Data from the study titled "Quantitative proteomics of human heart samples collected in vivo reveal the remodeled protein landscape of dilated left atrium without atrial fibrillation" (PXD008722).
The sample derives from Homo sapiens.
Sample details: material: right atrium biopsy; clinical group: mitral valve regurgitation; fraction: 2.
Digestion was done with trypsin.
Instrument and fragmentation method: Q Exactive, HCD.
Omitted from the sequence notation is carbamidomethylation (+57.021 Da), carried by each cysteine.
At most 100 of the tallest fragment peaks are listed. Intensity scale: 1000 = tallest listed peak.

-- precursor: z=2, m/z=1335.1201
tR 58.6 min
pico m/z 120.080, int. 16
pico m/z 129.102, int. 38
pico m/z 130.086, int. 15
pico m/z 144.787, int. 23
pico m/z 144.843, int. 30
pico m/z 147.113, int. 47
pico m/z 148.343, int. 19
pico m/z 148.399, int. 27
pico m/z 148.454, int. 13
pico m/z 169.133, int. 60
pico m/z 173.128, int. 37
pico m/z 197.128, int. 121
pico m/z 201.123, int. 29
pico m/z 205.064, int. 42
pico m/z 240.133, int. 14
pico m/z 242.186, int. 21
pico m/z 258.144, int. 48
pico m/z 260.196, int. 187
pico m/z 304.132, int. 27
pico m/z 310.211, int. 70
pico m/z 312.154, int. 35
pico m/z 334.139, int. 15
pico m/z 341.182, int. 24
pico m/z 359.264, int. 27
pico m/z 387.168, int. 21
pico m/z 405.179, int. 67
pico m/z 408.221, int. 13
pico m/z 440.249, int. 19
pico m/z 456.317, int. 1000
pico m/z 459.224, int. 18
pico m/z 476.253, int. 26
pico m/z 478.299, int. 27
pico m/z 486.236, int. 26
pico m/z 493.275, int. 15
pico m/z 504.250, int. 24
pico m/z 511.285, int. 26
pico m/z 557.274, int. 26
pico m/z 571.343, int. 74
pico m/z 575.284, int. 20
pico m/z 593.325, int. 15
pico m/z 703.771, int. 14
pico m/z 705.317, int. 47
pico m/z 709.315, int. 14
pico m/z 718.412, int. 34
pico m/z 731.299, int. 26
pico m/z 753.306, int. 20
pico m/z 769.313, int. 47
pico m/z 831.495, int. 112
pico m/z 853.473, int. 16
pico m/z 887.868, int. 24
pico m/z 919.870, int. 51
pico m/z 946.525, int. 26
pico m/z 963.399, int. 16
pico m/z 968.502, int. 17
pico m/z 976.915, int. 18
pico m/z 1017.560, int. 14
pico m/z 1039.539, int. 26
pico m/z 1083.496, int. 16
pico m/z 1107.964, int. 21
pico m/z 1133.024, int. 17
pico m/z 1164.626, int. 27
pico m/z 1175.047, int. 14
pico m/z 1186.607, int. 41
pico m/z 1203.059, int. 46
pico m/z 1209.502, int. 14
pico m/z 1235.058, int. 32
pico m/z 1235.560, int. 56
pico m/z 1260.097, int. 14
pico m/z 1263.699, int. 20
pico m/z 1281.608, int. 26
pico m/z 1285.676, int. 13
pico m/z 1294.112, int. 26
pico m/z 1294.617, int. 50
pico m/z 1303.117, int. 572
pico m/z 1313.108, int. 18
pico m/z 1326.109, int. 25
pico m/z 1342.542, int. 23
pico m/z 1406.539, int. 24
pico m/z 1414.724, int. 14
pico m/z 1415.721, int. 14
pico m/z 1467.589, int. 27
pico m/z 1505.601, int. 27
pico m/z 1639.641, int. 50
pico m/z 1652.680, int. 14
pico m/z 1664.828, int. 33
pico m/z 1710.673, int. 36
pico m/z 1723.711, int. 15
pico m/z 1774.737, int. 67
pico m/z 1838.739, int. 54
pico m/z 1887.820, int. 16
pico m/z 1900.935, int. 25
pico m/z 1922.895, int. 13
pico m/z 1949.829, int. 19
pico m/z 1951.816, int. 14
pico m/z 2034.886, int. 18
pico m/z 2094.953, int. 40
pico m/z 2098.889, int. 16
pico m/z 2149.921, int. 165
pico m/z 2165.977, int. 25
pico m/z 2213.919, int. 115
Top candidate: TVGM(ox)VAGDEESYEVFADLFDPVIK, carrying a sodium ion in place of a proton (+21.982 Da) at an undetermined site
Reliability: 0.90
Could also be: n/a
Source protein: Creatine kinase S-type, mitochondrial (CKMT2, P17540)
Location: 105-128
Protein's organism: Homo sapiens
Precursor neutral mass: 2668.226 Da
Interpreted peaks: imm. F at 120.080; y1-H2O at 129.102; y1-NH3 at 130.086; y1 at 147.113; int(PV-CO) at 169.133; a2 at 173.128; int(PV) at 197.128; b2 at 201.123; int(GM(ox)) at 205.064; b3-H2O at 240.133; y2-H2O at 242.186; b3 at 258.144; y2 at 260.196; int(VGM(ox)) at 304.132; int(PVI) at 310.211; int(DPV) at 312.154; int(FAD) at 334.139; b4-CH4SO at 341.182; y3 at 359.264; b4-H2O at 387.168; b4 at 405.179; b5-CH4SO at 440.249; y4 at 456.317; int(FDPV) at 459.224; a5 at 476.253; b5-H2O at 486.236; b5 at 504.250; b6-CH4SO at 511.285; b6-H2O at 557.274; y5 at 571.343; b6 at 575.284; y6 at 718.412; y7 at 831.495; y8 at 946.525; y9 at 1017.560; y19^2 at 1083.496; y20^2 at 1133.024; y10 at 1164.626; y22-CH4SO^2 at 1203.059; y22^2 at 1235.058; y22^2+i at 1235.560; y11 at 1263.699; parent-CH4SO^2 at 1303.117; parent-H2O^2 at 1326.109; b13-CH4SO at 1342.542; b13 at 1406.539; y12 at 1414.724; y12+i at 1415.721; b14 at 1505.601; b15 at 1652.680; y14 at 1664.828; b16 at 1723.711; b17-CH4SO at 1774.737; b17 at 1838.739; b18-CH4SO at 1887.820; y16 at 1922.895; b18 at 1951.816; b19-CH4SO at 2034.886; y18 at 2094.953; b19 at 2098.889; b20-CH4SO at 2149.921; y19 at 2165.977; b20 at 2213.919